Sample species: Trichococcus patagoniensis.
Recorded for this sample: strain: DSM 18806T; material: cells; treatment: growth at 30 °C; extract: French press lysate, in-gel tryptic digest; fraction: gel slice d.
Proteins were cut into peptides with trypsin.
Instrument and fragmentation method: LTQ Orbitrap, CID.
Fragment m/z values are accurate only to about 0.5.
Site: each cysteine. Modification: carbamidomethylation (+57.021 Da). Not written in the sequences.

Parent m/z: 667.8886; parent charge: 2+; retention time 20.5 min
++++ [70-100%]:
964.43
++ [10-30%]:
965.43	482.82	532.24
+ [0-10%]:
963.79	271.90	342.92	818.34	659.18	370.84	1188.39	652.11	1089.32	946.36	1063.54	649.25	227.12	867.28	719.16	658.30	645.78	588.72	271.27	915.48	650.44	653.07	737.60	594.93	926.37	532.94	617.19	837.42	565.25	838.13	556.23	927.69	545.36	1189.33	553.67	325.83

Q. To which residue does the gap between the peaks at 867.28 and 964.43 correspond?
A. With a residue mass of 97.05, proline (P) matches the gap of 97.15.

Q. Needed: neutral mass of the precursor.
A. 1333.763 Da, which is the difference m/z − 1.00728 multiplied by 2.

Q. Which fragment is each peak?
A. 652.11 (y6) | 867.28 (y8) | 964.43 (y9) | 482.82 (y9^2+) | 1063.54 (y10) | 532.24 (y10^2+) | 271.90 (b3) | 1089.32 (b11) | 1188.39 (b12) | 946.36 (y9-18) | 342.92 (a4) | 653.07 (y6 isotope) | 965.43 (y9 isotope) | 1189.33 (b12 isotope)

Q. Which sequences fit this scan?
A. TGLVPSKSGVYVK
Certainty: very high

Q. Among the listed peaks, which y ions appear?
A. y6, y8, y9 and y10.

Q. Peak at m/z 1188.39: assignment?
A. Assignment for m/z 1188.39: b12, i.e. the first 12 residues (TGLVPSKSGVYV), charge 1+.